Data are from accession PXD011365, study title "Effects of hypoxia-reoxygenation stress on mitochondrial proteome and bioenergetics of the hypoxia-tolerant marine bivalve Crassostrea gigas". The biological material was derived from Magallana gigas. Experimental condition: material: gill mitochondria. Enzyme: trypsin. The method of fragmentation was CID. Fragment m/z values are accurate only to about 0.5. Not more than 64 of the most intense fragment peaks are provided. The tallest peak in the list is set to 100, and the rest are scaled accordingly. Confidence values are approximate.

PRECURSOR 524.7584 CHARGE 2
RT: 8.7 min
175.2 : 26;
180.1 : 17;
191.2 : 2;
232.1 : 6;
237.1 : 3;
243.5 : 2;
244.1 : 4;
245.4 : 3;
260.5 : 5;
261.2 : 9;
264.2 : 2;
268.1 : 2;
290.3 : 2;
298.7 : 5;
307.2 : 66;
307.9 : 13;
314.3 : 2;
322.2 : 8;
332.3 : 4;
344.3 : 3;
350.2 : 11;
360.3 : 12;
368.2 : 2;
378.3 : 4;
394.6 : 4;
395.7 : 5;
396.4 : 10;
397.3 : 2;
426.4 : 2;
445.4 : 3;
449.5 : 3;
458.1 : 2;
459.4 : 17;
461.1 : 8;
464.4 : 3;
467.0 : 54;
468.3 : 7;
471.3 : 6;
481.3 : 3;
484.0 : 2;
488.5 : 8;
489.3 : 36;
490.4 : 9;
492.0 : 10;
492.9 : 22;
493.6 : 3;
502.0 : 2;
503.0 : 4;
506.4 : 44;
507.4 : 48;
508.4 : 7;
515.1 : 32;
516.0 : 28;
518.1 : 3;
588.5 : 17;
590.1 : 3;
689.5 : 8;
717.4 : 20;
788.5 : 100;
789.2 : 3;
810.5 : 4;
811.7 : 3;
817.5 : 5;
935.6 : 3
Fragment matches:
m/z 175.2: y1
m/z 232.1: y2
m/z 261.2: b2
m/z 314.3: b3-H2O
m/z 332.3: b3
m/z 360.3: y3
m/z 459.4: y4
m/z 588.5: y5
m/z 689.5: b6
m/z 717.4: y6
m/z 788.5: y7
m/z 817.5: b7
m/z 935.6: y8
Proposed peptide: LM(+15.99)AEEVQGR (confidence 99%)
Calculated monoisotopic mass: 1047.5019 Da | Precursor mass error: +0.3 ppm | Share of listed intensity explained: 30% | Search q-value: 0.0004 | Residues the ladder does not order: none